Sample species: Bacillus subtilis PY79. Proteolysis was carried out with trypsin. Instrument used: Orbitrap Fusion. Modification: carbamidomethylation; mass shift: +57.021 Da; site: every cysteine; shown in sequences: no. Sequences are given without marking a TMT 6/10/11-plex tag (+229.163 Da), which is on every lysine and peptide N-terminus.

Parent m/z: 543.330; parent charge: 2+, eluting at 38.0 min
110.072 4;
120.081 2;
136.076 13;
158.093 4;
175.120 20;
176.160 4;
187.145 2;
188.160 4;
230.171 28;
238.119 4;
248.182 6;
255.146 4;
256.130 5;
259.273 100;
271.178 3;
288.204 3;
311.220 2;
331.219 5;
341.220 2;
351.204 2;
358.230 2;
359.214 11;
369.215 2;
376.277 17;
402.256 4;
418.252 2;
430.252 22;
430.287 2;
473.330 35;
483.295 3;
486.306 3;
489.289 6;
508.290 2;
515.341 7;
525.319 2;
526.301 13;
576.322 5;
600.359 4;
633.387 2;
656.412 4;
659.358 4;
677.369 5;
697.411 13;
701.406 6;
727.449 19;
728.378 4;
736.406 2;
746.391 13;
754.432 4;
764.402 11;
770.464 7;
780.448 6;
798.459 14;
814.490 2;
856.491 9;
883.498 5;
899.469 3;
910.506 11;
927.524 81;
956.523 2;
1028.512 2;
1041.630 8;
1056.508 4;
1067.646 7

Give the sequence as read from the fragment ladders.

With a charge of 2+, the precursor at m/z 543.330 amounts to 1084.645 Da as a neutral molecule.

Reading from the C-terminal end, the y series starts at water plus a proton (19.018):
y1 175.120: +156.102 = R
y2 288.204: +113.084 = L/I
y ion 656.412: +368.208 = an unassigned stretch
y ion 727.449: +71.037 = A
End of the y ladder to MH+: 358.20 = E with the terminal +229.16

We read the b series from the N-terminus, starting from a proton (1.007):
b1 359.214: +358.207 = E with the terminal +229.16
b2 430.252: +71.038 = A
b ion 697.411: +267.159 = an unassigned stretch
b ion 798.459: +101.048 = T
Step from the last b ion to MH+ less water: 269.18 = possibly L/I + R (order not shown)

What the steps support is EA[267.159 Da]TLR; they leave the rest open. Read L as L or I.

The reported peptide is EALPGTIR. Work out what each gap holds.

LPG accounts for the 267.159 gap (calc. 267.158).
Total: 1084.644 Da calculated, 1084.645 Da from the precursor.

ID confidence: 95%
Ions assigned:
ion	m/z
intact tag	230.171
b2	430.252
y1	175.120
y7	727.449
b6	798.459
y5-NH3	526.301
b5	697.411
b1	359.214
a3	515.341
a6	770.464
b6-H2O	780.448
a1	331.219
internal-PGT	256.130
a2	402.256
y6	656.412
y1-NH3	158.093
internal-PGT-H2O	238.119
y2-NH3	271.178
y2	288.204
internal-LPGT	369.215